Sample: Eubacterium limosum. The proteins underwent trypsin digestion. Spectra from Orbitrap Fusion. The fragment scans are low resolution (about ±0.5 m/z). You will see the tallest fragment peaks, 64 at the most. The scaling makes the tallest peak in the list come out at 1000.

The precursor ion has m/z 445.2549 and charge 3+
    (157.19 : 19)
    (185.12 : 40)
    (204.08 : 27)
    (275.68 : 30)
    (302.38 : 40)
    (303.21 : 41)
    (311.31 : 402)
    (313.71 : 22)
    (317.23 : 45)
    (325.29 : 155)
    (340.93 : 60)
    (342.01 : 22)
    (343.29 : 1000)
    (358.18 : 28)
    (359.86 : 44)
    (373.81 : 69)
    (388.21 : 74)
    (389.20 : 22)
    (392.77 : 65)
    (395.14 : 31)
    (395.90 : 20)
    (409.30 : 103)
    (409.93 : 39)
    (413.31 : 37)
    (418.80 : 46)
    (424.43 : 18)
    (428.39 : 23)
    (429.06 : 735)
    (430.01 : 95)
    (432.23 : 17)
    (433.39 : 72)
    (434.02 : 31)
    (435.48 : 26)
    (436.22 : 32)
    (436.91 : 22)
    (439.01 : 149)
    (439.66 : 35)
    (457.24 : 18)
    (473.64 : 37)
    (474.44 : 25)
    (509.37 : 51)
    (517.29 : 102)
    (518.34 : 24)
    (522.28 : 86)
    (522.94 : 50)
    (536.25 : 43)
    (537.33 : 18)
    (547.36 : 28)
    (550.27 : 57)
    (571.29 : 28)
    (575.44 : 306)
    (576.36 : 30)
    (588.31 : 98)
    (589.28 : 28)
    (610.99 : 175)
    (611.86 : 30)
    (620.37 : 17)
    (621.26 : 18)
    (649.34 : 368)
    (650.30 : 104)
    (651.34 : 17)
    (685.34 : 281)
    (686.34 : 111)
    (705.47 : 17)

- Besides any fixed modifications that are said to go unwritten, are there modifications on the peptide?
  No reportable modification.

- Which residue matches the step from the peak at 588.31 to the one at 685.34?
  They sit 97.03 apart, and that matches proline (P) (residue mass 97.05).

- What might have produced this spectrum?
  IALHDVPAEAIGK
Probability: 99%

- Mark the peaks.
  185.12 b2
204.08 y2
317.23 y3
325.29 b6(2+)
343.29 y7(2+)
388.21 y4
389.20 y4 isotope
392.77 y8(2+)
409.30 b8(2+)
517.29 y5
518.34 y5 isotope
522.28 a5
550.27 b5
575.44 y11(2+)
588.31 y6
589.28 y6 isotope
610.99 y12(2+)
649.34 b6
650.30 b6 isotope
685.34 y7
686.34 y7 isotope

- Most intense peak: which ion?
  The identity of the m/z 343.29 peak is y7(2+): the last 7 residues (PAEAIGK), charge 2+.

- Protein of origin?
  Triosephosphate isomerase (B2M23_01955, A0AAC9QRM4), residues 151 to 163.

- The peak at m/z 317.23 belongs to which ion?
  The peak at m/z 317.23 is y3: the last 3 residues (IGK), charge 1+.

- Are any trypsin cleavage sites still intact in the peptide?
  It has none.